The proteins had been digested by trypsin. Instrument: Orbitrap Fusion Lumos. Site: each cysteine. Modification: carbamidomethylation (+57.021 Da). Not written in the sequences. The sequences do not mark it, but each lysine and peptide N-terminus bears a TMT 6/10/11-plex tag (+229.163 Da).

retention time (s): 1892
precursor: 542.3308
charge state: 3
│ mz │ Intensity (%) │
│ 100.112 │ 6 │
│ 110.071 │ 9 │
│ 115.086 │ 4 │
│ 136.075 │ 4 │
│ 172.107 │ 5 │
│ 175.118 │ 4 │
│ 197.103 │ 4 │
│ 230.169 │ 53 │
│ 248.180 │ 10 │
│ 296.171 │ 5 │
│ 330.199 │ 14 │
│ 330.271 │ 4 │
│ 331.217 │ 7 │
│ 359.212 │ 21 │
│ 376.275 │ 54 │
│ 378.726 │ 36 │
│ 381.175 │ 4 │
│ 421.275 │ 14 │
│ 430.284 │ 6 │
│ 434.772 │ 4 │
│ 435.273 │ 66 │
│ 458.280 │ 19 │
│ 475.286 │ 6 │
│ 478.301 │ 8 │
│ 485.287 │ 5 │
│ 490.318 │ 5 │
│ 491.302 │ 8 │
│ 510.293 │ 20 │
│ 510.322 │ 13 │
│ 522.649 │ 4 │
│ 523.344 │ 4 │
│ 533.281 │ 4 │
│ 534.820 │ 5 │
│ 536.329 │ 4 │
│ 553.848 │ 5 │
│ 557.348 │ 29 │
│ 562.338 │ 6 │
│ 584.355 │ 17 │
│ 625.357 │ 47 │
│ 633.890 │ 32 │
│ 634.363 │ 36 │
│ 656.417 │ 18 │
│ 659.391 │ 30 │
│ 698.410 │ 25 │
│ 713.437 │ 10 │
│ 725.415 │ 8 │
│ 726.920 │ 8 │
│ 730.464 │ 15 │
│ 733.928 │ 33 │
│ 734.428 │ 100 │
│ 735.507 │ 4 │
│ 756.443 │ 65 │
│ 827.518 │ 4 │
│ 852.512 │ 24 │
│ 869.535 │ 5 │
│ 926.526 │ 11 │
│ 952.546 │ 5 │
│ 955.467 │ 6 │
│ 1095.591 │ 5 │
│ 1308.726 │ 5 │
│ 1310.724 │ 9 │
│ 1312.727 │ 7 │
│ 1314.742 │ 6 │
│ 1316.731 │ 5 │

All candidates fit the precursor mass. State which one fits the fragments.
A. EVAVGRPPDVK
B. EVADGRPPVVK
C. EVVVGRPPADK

EVVVGRPPADK, candidate C. How many b and y ions match? 6 for A, 6 for B and 19 for C.

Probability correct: 0.99
Ion assignments: tag ion 230.169; y4++ 330.199; a1+ 331.217; b1+ 359.212; y1+ 376.275; y5++ 378.726; PPAD internal 381.175; a2+ 430.284; b6++ 435.273; b2+ 458.280; b7-NH3++ 475.286; y7++ 485.287; y2+ 491.302; y8++ 534.820; prec-H2O+++ 536.329; b3+ 557.348; y3+ 562.338; y9++ 584.355; b10++ 625.357; y10++ 633.890; b4+ 656.417; y4+ 659.391; b5+ 713.437; y5+ 756.443; b6-NH3+ 852.512; b6+ 869.535; y7-NH3+ 952.546